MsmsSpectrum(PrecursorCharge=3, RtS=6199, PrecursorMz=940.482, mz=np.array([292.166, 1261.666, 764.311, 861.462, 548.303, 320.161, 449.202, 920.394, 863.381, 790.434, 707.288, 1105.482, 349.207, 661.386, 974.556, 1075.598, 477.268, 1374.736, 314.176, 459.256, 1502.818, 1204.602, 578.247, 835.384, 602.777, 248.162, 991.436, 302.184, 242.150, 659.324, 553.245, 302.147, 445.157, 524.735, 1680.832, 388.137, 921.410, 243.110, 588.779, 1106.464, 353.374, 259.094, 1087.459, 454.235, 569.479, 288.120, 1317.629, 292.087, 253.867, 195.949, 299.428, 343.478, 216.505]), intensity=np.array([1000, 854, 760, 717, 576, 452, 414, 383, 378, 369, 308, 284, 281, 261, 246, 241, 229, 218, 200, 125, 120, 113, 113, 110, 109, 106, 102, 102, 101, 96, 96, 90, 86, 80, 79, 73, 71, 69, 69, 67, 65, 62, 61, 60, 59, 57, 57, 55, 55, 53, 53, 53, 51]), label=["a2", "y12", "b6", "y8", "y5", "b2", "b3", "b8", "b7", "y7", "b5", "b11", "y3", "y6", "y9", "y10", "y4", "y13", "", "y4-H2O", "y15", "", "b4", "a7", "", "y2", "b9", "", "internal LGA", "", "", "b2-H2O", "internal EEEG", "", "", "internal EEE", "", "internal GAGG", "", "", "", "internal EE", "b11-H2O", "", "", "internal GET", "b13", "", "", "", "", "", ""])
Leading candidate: (+57.02)-YVEEEGVGAGGVLGAIGETIAEIAQTTK (more likely than not)
Observed mass: 2818.424 Da

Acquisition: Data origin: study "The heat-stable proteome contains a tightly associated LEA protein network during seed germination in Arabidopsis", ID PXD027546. Sample species: Arabidopsis thaliana. The sample: strain: Col-0; genotype: wild type; extract: heat-stable protein fraction. The protease used was trypsin. The spectra come from Q Exactive HF, and fragmentation was by HCD.